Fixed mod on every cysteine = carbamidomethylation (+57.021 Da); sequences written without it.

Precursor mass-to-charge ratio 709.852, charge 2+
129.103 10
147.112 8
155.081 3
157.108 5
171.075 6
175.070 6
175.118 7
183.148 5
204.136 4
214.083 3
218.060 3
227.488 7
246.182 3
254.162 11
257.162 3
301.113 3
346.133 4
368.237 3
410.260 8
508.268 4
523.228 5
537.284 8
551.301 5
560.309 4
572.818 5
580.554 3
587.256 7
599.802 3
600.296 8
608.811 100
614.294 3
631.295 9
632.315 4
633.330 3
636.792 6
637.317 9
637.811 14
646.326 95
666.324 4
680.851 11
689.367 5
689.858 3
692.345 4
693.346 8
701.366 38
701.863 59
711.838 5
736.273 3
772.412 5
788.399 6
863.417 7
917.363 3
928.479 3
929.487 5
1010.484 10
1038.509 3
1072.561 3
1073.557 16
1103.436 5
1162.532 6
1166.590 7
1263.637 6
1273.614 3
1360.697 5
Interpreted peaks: 129.103 [y1-H2O], 147.112 [y1], 246.182 [y2], 257.162 [b2], 523.228 [b8(2+)], 587.256 [b9(2+)], 631.295 [b5], 636.792 [b10(2+)], 788.399 [y6], 1162.532 [y9]
Putative peptide: KQCVDHYNQVK [good]
Calculated mass: 1417.6772 Da; Intensity explained: 10%; Bonds covered: 5 of 10; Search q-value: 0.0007; Protein: NADH dehydrogenase [ubiquinone] 1 alpha subcomplex subunit 10, mitochondrial (NDUFA10, P34942); Species: Bos taurus; Measured neutral mass: 1417.689 Da

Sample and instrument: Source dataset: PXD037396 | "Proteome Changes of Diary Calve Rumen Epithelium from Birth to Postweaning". Taxonomy: Bos taurus. Sample details: strain: Holstein; material: rumen epithelium. Digestion was done with trypsin. Note that the data were acquired on Q Exactive HF with HCD fragmentation.